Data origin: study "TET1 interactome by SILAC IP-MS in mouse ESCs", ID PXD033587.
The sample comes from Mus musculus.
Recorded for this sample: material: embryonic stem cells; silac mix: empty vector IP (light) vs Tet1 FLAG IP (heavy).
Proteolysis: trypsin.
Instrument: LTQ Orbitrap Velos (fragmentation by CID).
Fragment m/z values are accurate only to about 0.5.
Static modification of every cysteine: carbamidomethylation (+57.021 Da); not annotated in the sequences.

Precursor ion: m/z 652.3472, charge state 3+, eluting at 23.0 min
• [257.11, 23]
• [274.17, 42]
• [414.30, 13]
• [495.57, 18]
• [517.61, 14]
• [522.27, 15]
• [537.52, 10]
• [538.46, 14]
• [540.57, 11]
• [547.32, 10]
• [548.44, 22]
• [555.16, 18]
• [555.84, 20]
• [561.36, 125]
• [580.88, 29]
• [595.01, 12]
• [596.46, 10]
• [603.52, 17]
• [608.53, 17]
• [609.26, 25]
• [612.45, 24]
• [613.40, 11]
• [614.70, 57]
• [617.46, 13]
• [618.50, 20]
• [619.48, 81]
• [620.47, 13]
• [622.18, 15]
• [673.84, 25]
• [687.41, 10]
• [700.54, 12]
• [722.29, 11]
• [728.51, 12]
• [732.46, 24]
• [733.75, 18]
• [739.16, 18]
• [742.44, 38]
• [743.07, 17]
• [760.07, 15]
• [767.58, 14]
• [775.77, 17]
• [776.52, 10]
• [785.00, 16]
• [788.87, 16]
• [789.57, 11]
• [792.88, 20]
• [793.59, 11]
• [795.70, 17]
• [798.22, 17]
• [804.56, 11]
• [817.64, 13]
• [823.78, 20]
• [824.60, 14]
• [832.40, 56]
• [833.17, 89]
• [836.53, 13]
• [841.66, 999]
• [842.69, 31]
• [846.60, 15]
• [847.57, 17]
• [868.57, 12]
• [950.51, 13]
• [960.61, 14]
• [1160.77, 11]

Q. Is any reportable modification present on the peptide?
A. Yes, it has a heavy SILAC label on K16 and a heavy SILAC label on R17.

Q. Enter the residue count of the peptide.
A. It has 17 residues.

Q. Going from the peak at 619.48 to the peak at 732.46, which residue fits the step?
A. Spacing 112.98 -> leucine or isoleucine (L/I), residue mass 113.08.

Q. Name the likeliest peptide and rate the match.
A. LCPTHADSLNNLANIK(+8.01)R(+10.01), secure

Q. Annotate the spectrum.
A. 548.44 = y4, 619.48 = y5, 732.46 = y6, 580.88 = y10++, 673.84 = y12++, 742.44 = y13++, 841.66 = y15++, 561.36 = y15+++, 614.70 = y16+++, 274.17 = b2, 609.26 = b5, 612.45 = b11++, 832.40 = y15-H2O++, 833.17 = y15-NH3++, 257.11 = b2-NH3, 620.47 = y5 13C